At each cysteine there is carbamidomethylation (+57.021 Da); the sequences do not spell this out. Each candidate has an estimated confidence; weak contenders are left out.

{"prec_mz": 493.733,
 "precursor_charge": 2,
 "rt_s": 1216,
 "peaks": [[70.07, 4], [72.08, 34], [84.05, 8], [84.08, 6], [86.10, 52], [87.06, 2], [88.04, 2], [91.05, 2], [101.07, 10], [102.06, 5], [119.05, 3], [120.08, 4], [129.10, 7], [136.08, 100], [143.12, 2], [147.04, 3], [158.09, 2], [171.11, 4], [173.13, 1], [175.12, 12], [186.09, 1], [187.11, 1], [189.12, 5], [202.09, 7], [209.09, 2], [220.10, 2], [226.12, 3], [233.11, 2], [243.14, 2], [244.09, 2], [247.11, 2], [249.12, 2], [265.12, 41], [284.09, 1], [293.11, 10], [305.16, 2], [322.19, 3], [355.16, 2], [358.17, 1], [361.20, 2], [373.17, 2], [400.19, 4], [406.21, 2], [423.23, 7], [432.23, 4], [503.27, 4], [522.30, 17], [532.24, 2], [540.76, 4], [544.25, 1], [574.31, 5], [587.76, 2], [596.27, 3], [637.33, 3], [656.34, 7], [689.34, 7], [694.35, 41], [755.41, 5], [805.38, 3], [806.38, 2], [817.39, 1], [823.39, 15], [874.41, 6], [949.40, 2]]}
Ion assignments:
mz,ion
72.08,immonium V
84.05,immonium E-H2O
88.04,immonium D
102.06,immonium E
120.08,immonium F
136.08,immonium Y
158.09,y_1-NH3
175.12,y_1
249.12,TF internal
265.12,a_2
293.11,b_2
305.16,y_2-NH3
322.19,y_2
373.17,GDVT internal
406.21,y_3-NH3
423.23,y_3
522.30,y_4
637.33,y_5
694.35,y_6
805.38,y_7-H2O
823.39,y_7
Top hit: YEGDVTFR, probability 99%
Chemical formula: C44H63N11O15; Theoretical neutral mass: 985.4505 Da; Matched intensity: 63%; Cleavages seen: 7 of 7; Protein match: Ig-like domain-containing protein (MXAN_5752, Q1D0D4); Location: 32-39
Probably mixed in: LGQDAAAWR/2 at m/z 494.25, with b_2 171.11, y_2 361.20, y_3 432.23, y_4 503.27, y_5 574.31, y_6 689.34, y_7 817.39, y_8 874.41

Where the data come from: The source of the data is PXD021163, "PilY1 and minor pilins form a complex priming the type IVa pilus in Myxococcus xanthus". The specimen is from Myxococcus xanthus DK 1622. Sample conditions: strain: DK1622 derivative. Cleaved with trypsin. Data acquired on Q Exactive.